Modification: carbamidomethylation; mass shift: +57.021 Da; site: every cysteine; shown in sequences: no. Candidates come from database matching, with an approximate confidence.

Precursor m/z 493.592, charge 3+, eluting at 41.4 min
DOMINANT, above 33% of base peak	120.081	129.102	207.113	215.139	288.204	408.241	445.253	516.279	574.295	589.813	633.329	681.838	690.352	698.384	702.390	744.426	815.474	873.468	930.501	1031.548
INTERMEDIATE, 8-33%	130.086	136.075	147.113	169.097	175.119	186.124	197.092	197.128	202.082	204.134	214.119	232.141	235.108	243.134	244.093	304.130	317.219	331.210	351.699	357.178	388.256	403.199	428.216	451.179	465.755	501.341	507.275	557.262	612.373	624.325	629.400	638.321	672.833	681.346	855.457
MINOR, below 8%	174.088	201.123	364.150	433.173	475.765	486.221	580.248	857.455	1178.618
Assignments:
120.081: immonium F
174.088: internal-NS-CO
175.119: y1
186.124: a2
197.092: b2-NH3
202.082: internal-NS
207.113: internal-SF-CO
214.119: b2
232.141: y2
235.108: internal-SF
244.093: internal-EN
331.210: y3
351.699: y6++
364.150: internal-FTD
408.241: y7++
445.253: y4
465.755: y8++
507.275: y9-H2O++
516.279: y9++
574.295: y5
589.813: y10++
633.329: y11++
681.346: y12-H2O++
681.838: y12-NH3++
690.352: y12++
702.390: y6
815.474: y7
930.501: y8
1031.548: y9
1178.618: y10
Ranking: {"VNSFTDLKENVGR": "near certain"}
Mods: none
Molecular formula: C63H103N19O22
Calculated monoisotopic mass: 1477.7525 Da
Cleavages seen: 12 of 12
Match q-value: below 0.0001
From protein: S1 motif domain-containing protein (KIW84_065128, A0A9D4WEK3)
Observed mass: 1477.754 Da
Likely co-fragmented peptide: LEDQIALGK (2+, m/z 493.78): y1 147.113, y2 204.134, b2 243.134, y3 317.219, y4 388.256, b4 486.221, y5 501.341, y6 629.400, y7 744.426, y8 873.468

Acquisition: Source organism: Lathyrus oleraceus. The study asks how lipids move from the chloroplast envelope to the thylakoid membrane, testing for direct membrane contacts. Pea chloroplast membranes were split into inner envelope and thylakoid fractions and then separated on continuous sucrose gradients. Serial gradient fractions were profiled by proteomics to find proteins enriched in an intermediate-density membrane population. The digesting enzyme was trypsin. Data acquired on Orbitrap Eclipse.